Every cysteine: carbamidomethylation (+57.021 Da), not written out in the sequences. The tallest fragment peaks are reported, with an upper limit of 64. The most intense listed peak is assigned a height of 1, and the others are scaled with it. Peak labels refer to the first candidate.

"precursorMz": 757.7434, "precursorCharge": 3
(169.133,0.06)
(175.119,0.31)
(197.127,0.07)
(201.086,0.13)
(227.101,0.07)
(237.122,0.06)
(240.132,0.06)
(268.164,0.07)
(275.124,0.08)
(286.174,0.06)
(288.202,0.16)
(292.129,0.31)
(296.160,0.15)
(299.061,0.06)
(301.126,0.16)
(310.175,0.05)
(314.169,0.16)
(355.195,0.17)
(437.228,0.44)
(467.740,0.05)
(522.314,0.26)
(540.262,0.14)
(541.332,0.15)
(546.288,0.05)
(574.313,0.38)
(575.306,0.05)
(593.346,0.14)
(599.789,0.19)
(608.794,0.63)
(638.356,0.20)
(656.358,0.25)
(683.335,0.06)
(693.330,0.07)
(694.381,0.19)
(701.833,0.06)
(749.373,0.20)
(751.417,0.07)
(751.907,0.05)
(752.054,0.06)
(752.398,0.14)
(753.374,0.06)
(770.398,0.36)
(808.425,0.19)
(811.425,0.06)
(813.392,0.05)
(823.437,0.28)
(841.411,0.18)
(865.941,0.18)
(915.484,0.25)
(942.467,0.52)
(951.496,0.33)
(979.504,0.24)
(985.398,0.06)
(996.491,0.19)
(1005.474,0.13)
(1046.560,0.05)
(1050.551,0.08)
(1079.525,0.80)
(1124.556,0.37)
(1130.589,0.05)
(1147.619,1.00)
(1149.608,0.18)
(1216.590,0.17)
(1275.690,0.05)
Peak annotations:
| m/z | ion |
|---|---|
| 1147.619 | y10 |
| 574.313 | y10++ |
| 770.398 | b7 |
| 951.496 | y8 |
| 175.119 | y1 |
| 823.437 | y7 |
| 522.314 | y4 |
| 915.484 | y16++ |
| 656.358 | b6 |
| 638.356 | y11++ |
| 996.491 | b9 |
| 808.425 | y14++ |
| 865.941 | y15++ |
| 355.195 | internal-PEK |
| 314.169 | b3 |
| 296.160 | b3-H2O |
| 541.332 | b5 |
| 593.346 | y5 |
| 752.398 | b7-H2O |
| 201.086 | b2 |
| 1050.551 | y9 |
| 751.417 | y13++ |
| 227.101 | internal-PE |
| 197.127 | internal-PV |
| 752.054 | precursor-NH3+++ |
| 753.374 | b7-NH3 |
| 286.174 | a3 |
| 169.133 | internal-PV-CO |
| 1130.589 | y10-NH3 |
| 467.740 | y8-NH3++ |
Match: (ac)-ASLKVDNPEKPVQETAPIHR, 0.99
PTMs: acetylation on the N-terminus
Molecular formula: C99H163N29O32
Intensity explained: 49%
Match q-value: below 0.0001
From protein: Small ribosomal subunit protein uS10 (A0A7M7GI88)
Protein positions: 2-21
Precursor neutral mass: 2270.208 Da

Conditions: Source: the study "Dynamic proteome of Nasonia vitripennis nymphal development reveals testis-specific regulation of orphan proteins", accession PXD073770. The sample was prepared from Nasonia vitripennis. Proteolysis was carried out with trypsin. The data come from Q Exactive HF.